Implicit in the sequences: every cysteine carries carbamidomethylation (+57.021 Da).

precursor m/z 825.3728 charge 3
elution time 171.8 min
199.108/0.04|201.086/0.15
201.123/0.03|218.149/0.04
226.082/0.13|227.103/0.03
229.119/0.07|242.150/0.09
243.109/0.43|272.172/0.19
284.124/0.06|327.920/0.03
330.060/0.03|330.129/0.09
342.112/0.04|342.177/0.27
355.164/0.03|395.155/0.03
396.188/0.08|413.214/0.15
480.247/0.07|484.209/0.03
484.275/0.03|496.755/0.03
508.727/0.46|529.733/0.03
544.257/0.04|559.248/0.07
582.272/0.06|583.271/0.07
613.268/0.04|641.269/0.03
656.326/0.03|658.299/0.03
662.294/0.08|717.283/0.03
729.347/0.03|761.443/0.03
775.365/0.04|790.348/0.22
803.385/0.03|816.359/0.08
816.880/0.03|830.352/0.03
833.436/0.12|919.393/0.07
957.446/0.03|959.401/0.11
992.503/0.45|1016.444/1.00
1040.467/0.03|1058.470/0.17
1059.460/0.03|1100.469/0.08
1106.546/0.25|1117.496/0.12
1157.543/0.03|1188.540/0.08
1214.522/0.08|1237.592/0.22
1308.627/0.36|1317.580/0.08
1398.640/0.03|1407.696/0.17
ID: AEEATEAQEVVEATPEGACTEPR
Reliability: 99%
Modified residues: only the fixed ones; Formula: C100H160N28O43S; Precursor mass error: +2.1 ppm; Matched intensity: 48%; Backbone bonds with an ion: 13 of 22; Source protein: Surfeit locus protein 6 (SURF6, O75683); Residues the ladder does not order: A1-E2, A4-Q8, G17-A18, C19-E21, P22-R23
Marked peaks: y2+ 272.172, y5+ 662.294, y7+ 790.348, y8+ 919.393, y9+ 1016.444, y9++ 508.727, y10+ 1117.496, y10++ 559.248, y11+ 1188.540, y12+ 1317.580, b2+ 201.086, b3+ 330.129, b8+ 830.352, b9+ 959.401, b10+ 1058.470, b11+ 1157.543, y10-NH3+ 1100.469, y13-H2O+ 1398.640, b5-H2O+ 484.209, b10-H2O+ 1040.467, internal TP 199.108, internal EV-CO 201.123, internal PE 227.103, internal EV 229.119, internal PEG 284.124, internal PEGA 355.164

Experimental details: Derived from Homo sapiens. Recorded for this sample: material: cell lysate tryptic digest; method: 1D RP UHPLC-MS/MS, 600 min gradient. Enzyme used for proteolysis: trypsin. The spectra were recorded with HCD fragmentation.